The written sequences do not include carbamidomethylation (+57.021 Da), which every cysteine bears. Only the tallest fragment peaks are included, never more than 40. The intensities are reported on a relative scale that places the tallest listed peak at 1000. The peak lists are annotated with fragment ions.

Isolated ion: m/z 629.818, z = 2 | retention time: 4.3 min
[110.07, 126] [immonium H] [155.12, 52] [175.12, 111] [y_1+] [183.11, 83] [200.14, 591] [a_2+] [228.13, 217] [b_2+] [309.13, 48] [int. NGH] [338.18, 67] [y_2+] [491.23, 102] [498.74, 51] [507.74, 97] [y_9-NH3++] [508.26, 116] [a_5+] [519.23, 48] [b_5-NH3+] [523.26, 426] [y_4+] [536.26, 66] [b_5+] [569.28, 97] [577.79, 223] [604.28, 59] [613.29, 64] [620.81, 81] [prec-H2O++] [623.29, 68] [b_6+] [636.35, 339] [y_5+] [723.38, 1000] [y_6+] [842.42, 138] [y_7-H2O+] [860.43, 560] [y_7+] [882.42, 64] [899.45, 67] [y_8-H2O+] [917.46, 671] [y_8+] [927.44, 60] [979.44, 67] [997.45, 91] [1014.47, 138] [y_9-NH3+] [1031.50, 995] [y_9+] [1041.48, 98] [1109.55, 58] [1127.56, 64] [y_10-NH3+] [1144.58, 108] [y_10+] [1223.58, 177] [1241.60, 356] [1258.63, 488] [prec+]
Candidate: NLNGHSIGQYR (confidence 0.99)
Mods: none
Elemental formula: C53H83N19O17
Theoretical neutral mass: 1257.6214 Da
Precursor neutral mass: 1257.621 Da
Residues whose order the peaks leave open: G8-Q9

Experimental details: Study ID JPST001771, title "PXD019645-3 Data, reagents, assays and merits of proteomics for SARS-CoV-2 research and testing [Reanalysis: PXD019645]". Sample conditions: material: cells. The digest was prepared with trypsin. The data come from Orbitrap Fusion Lumos.